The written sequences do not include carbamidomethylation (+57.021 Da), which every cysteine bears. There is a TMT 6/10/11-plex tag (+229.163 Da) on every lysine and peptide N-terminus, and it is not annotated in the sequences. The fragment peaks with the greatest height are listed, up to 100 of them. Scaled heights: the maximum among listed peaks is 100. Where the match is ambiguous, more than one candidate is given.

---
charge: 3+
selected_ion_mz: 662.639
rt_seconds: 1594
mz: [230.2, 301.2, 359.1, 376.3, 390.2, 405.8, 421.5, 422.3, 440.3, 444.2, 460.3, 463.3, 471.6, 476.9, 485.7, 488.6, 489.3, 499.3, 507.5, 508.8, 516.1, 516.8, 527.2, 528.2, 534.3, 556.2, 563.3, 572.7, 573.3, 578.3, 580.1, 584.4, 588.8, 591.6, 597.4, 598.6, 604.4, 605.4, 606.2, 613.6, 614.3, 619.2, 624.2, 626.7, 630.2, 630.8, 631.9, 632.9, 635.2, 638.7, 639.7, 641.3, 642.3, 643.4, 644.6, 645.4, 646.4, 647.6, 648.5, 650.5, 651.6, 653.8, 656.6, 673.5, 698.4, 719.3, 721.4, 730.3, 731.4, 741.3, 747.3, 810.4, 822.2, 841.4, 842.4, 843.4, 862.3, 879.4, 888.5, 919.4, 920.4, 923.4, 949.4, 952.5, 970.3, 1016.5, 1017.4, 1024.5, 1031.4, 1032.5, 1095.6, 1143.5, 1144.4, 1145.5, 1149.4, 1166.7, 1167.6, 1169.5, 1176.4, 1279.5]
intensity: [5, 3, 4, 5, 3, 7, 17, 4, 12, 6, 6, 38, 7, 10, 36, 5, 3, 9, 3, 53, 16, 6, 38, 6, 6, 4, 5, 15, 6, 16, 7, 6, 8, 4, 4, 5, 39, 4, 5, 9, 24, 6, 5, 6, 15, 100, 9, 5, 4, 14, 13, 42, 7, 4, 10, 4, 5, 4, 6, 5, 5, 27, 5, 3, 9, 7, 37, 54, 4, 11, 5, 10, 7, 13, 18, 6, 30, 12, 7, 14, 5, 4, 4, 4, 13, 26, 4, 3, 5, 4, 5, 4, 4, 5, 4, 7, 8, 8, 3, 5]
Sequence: CHPGECPPCVQM[Oxidation]LR 0.99
Calculated monoisotopic mass: 1984.8943 Da
Bond coverage: 7 of 13
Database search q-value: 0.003
Protein: NF-X1-type zinc finger protein NFXL1 (NFXL1, Q6ZNB6)
Location: 721-734
Interpreted peaks:
- y4, 563.3
- y7 +PCV, 919.4
- y7(2+), 460.3
- y8 +P, 1016.5
- y8(2+), 508.8
- y9 +C, 1176.4
- y9(2+), 588.8
- y12(2+) +PGE, 730.3
- b1 +C, 390.2
- b2 +H, 527.2
- b3 +P, 624.2
- b5 +GE, 810.4
- b6 +C, 970.3
- b6(2+), 485.7
- b7(2+) +P, 534.3
- y12-18(2+), 721.4
- b3-18, 606.2
- a2, 499.3
- b2+i, 528.2
- y7+i, 920.4
- y8+i, 1017.4

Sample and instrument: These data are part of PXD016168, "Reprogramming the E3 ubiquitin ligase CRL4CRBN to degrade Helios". This one is from Homo sapiens. Conditions of this sample: run type: fraction series; strain: Jurkat; material: cells; health: T-cell acute lymphoblastic leukemia cell line; time: 4 hours; tmt channels: vehicle (DMSO) x3, ALV1 1 µM, ALV2 1 µM; fraction: 6. The sample was digested using trypsin. Instrument: Orbitrap Fusion Lumos, CID. Fragment m/z values are accurate only to about 0.5.